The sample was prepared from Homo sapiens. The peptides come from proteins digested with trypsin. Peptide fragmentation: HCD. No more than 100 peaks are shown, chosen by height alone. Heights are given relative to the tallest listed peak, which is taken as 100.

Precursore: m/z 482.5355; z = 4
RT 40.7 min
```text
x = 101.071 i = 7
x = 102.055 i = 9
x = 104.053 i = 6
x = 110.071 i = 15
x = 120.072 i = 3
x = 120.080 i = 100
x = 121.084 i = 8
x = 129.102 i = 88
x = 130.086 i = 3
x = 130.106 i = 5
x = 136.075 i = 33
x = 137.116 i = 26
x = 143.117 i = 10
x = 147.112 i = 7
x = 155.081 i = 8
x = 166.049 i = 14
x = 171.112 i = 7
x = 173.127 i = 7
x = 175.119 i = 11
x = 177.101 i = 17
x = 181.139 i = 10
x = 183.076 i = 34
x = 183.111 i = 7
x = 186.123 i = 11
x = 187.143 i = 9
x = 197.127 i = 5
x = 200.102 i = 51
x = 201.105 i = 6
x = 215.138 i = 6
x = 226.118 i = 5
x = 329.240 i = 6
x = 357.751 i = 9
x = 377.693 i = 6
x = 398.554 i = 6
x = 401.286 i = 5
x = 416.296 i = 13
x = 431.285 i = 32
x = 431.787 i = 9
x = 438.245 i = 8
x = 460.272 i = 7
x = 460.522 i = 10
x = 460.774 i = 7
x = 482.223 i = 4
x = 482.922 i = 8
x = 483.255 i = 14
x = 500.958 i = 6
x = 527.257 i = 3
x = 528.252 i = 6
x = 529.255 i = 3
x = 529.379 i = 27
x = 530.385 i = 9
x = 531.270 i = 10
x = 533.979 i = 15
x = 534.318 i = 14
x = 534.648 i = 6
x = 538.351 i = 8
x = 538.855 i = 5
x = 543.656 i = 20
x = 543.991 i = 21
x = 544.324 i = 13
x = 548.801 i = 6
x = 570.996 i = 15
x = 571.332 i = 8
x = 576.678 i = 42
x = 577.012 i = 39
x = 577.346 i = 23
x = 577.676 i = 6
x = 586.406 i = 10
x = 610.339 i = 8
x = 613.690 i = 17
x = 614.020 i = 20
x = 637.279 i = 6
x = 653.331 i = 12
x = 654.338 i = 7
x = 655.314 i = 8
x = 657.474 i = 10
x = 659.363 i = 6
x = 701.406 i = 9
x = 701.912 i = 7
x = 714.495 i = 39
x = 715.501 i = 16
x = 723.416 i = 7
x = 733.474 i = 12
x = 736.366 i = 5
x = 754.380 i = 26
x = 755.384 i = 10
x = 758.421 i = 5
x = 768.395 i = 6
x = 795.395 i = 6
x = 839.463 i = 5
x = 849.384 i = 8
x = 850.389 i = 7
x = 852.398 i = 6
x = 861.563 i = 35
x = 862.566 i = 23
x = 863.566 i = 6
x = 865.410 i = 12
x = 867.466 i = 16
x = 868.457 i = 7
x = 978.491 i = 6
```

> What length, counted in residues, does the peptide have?
A total of 18 residues.

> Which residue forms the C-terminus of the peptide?
Lysine, K.

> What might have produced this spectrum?
AQVARPGGDTIFGKIIRK
Estimated probability: 99%

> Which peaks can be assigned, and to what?
120.080 immonium F | 129.102 y1-H2O | 200.102 b2 | 576.678 y16(3+) | 714.495 y6 | 577.012 y16(3+) 13C | 861.563 y7 | 183.076 b2-NH3 | 431.285 y7(2+) | 529.379 y4 | 862.566 y7 13C | 577.346 y16(3+) 13C2 | 543.991 y15(3+) 13C | 543.656 y15(3+) | 715.501 y6 13C | 416.296 y3 | 544.324 y15(3+) 13C2 | 657.474 y5 | 530.385 y4 13C | 431.787 y7(2+) 13C | 357.751 y6(2+) | 701.406 y13(2+) | 121.084 immonium F 13C | 538.351 y9(2+) | 147.112 y1 | 701.912 y13(2+) 13C | 101.071 immonium Q | 863.566 y7 13C2 | 577.676 y16(3+) 13C3 | 329.240 y5(2+) | 201.105 b2 13C | 538.855 y9(2+) 13C | 130.106 y1-H2O 13C | 130.086 y1-NH3

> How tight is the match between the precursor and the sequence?
Compared with the calculated m/z (482.5364), the error amounts to -1.8 ppm.